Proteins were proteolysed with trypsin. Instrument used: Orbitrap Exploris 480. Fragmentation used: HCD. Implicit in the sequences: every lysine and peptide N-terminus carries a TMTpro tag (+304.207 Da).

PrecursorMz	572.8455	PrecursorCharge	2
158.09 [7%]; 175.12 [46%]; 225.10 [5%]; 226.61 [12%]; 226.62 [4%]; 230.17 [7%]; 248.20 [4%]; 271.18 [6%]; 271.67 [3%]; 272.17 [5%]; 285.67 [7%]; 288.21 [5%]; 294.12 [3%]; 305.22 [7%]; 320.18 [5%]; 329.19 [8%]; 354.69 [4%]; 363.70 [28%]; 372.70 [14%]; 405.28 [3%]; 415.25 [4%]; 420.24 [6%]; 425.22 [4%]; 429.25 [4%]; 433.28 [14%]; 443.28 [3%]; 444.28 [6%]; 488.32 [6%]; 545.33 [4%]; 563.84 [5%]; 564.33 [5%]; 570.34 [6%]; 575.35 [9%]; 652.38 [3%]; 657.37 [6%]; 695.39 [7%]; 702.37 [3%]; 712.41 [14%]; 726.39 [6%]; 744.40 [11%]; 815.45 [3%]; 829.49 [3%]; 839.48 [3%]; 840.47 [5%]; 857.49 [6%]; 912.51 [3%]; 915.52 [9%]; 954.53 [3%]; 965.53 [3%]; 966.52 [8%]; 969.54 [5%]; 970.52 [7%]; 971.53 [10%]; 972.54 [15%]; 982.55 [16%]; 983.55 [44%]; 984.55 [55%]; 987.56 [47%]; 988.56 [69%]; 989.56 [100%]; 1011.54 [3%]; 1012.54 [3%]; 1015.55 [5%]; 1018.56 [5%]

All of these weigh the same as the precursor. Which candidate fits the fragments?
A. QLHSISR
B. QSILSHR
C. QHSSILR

C: QHSSILR. In terms of matched b and y ions, the counts are 3 for A, 3 for B and 12 for C.

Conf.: very strong
Matched peaks: 175.12 (y(1)), 288.21 (y(2)), 488.32 (y(4)), 575.35 (y(5)), 712.41 (y(6)), 433.28 (b(1)), 570.34 (b(2)), 657.37 (b(3)), 744.40 (b(4)), 372.70 (b(4)^2), 857.49 (b(5)), 429.25 (b(5)^2), 158.09 (y(1)-NH3), 271.18 (y(2)-NH3), 695.39 (y(6)-NH3), 726.39 (b(4)-H2O), 363.70 (b(4)-H2O^2), 839.48 (b(5)-H2O), 420.24 (b(5)-H2O^2), 405.28 (a(1)), 829.49 (a(5)), 563.84 (prec-H2O^2), 564.33 (prec-NH3^2), 425.22 (int. HSSI), 305.22 (whole tag)